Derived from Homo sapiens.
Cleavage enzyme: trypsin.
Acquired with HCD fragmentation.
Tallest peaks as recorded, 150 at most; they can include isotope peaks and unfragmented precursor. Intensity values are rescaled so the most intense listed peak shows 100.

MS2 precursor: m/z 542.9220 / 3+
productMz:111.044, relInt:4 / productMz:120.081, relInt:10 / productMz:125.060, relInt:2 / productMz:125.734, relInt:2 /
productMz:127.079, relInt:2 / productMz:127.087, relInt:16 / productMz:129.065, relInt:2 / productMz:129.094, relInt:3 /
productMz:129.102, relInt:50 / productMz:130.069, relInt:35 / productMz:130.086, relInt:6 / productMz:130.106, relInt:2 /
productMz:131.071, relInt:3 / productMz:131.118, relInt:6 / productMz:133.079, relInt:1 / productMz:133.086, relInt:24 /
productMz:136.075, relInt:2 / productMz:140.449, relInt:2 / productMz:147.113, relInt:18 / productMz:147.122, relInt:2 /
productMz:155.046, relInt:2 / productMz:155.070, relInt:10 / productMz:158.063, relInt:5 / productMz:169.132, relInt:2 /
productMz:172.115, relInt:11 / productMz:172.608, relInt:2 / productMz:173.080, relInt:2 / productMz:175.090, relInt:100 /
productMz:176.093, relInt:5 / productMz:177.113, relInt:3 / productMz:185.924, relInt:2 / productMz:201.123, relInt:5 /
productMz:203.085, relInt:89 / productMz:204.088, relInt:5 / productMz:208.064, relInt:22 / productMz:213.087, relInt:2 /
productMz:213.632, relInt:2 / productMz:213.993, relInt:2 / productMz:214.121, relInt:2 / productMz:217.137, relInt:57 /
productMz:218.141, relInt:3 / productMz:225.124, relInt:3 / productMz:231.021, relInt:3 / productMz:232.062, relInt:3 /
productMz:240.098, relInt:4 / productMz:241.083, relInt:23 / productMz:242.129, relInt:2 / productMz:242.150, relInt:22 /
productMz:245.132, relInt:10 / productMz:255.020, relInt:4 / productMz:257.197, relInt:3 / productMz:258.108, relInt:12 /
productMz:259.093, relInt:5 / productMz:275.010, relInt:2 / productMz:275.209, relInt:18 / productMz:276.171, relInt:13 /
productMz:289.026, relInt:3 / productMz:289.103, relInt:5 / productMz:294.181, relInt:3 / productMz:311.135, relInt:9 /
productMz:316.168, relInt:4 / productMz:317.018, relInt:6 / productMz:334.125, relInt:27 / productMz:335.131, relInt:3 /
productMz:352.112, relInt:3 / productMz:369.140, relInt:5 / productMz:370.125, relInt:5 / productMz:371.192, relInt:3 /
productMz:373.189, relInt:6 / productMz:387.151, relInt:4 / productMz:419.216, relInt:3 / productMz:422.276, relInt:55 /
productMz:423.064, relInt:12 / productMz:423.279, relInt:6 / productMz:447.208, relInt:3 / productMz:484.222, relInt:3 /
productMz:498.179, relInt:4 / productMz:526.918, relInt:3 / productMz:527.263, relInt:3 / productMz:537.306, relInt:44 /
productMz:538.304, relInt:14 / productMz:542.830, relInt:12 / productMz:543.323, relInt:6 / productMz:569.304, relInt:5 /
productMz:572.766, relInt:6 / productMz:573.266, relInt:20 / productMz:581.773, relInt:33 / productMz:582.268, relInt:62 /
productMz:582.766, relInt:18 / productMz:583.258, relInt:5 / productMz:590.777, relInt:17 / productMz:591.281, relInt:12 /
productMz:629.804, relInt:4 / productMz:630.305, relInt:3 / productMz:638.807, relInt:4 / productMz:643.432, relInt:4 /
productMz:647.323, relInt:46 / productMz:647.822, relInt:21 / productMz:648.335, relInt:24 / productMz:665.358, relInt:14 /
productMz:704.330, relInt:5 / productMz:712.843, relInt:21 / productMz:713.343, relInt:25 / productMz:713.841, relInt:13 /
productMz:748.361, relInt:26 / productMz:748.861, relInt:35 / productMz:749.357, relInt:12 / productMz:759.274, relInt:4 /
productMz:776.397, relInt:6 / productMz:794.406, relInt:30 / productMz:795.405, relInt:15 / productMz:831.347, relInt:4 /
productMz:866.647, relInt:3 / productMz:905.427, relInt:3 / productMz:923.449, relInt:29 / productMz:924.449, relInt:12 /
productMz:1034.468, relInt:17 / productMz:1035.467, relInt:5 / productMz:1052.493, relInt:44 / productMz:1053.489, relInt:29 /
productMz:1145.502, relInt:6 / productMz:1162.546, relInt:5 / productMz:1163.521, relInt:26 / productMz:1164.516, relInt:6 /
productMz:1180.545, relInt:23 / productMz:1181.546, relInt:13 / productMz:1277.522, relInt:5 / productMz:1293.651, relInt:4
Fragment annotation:
| m/z | ion |
|---|---|
| 147.113 | y1 +K |
| 275.209 | y2 +K |
| 422.276 | y3 +F |
| 537.306 | y4 +N[Deamidated] |
| 665.358 | y5 +Q |
| 794.406 | y6 +E |
| 923.449 | y7 +E |
| 1052.493 | y8 +E |
| 1180.545 | y9 +Q |
| 590.777 | y9²⁺ |
| 1293.651 | y10 +I |
| 647.323 | y10²⁺ |
| 712.843 | y11²⁺ +M |
| 748.361 | y12²⁺ +A |
| 203.085 | b2 +MA |
| 334.125 | b3 +M |
| 447.208 | b4 +I |
| 129.102 | y1-H2O |
| 130.086 | y1-NH3 |
| 257.197 | y2-H2O |
| 648.335 | y5-NH3 |
| 776.397 | y6-H2O |
| 905.427 | y7-H2O |
| 1034.468 | y8-H2O |
| 1162.546 | y9-H2O |
| 1163.521 | y9-NH3 |
| 581.773 | y9-H2O²⁺ |
| 582.268 | y9-NH3²⁺ |
| 638.807 | y10-NH3²⁺ |
| 704.330 | y11-NH3²⁺ |
| 175.090 | a2 |
| 419.216 | a4 |
| 217.137 | internal MI-CO |
| 240.098 | internal QE-H2O |
| 241.083 | internal EE-H2O |
| 242.150 | internal IQ |
| 245.132 | internal MI |
| 258.108 | internal QE |
| 259.093 | internal EE |
| 276.171 | internal FK |
| 316.168 | internal AMI |
| 369.140 | internal QEE-H2O |
| 371.192 | internal IQE |
| 373.189 | internal MIQ |
| 387.151 | internal QEE |
| 120.081 | immonium F |
| 130.106 | y1-H2O M+1 |
| 176.093 | a2 M+1 |
| 204.088 | b2 M+1 |
| 218.141 | internal MI-CO M+1 |
| 335.131 | b3 M+1 |
| 423.279 | y3 M+1 |
| 582.766 | y9-NH3²⁺ M+1 |
| 591.281 | y9²⁺ M+1 |
| 647.822 | y10²⁺ M+1 |
| 713.343 | y11²⁺ M+1 |
| 713.841 | y11²⁺ M+2 |
| 748.861 | y12²⁺ M+1 |
| 749.357 | y12²⁺ M+2 |
| 795.405 | y6 M+1 |
| 924.449 | y7 M+1 |
| 1035.467 | y8-H2O M+1 |
| 1053.489 | y8 M+1 |
| 1164.516 | y9-NH3 M+1 |
| 1181.546 | y9 M+1 |
Candidates:
* MAMIQEEEQN[Deamidated]FKK (confidence 0.99)
Chemical formula: C69H111N17O24S2
Precursor mass error: +0.8 ppm
Intensity explained: 78%